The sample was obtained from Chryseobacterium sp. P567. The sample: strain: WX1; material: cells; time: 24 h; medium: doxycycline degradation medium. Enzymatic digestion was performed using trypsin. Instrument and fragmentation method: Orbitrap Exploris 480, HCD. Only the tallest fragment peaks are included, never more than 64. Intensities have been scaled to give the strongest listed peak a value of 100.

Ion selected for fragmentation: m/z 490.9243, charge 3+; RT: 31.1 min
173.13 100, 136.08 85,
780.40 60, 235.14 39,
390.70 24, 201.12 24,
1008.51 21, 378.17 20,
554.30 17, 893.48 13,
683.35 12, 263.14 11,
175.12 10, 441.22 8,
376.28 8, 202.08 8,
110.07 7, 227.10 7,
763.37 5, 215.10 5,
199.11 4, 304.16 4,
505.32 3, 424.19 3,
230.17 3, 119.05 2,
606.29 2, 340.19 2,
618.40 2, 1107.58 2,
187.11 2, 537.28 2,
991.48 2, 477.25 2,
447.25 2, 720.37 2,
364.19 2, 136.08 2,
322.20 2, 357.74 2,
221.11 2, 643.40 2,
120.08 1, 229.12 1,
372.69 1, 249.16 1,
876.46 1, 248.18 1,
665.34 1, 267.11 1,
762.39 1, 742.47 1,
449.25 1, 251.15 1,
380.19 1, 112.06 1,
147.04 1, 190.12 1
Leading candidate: SIYVDLPELHER [0.99]
PTMs: none | Calculated mass: 1469.7514 Da | Error: -0.3 ppm | Explained intensity: 92% | Bonds covered: 10 of 11 | Observed mass: 1469.751 Da
Fragment matches: y1+ 175.12 | y2+ 304.16 | y3+ 441.22 | y3++ 221.11 | y4+ 554.30 | y5+ 683.35 | y6+ 780.40 | y6++ 390.70 | y7+ 893.48 | y7++ 447.25 | y8+ 1008.51 | y9+ 1107.58 | b2+ 201.12 | b3+ 364.19 | y3-NH3+ 424.19 | y4-NH3+ 537.28 | y5-H2O+ 665.34 | y6-H2O+ 762.39 | y6-NH3+ 763.37 | y7-NH3+ 876.46 | y8-NH3+ 991.48 | a2+ 173.13 | int(VD-CO) 187.11 | int(PE-CO) 199.11 | int(VD) 215.10 | int(PE) 227.10 | int(DL) 229.12 | int(YV-CO) 235.14 | int(LH) 251.15 | int(YV) 263.14 | int(HE) 267.11 | int(LPE) 340.19 | int(YVD) 378.17 | int(ELH) 380.19 | int(PELH) 477.25 | int(PELHE) 606.29 | imm H 110.07 | imm Y 136.08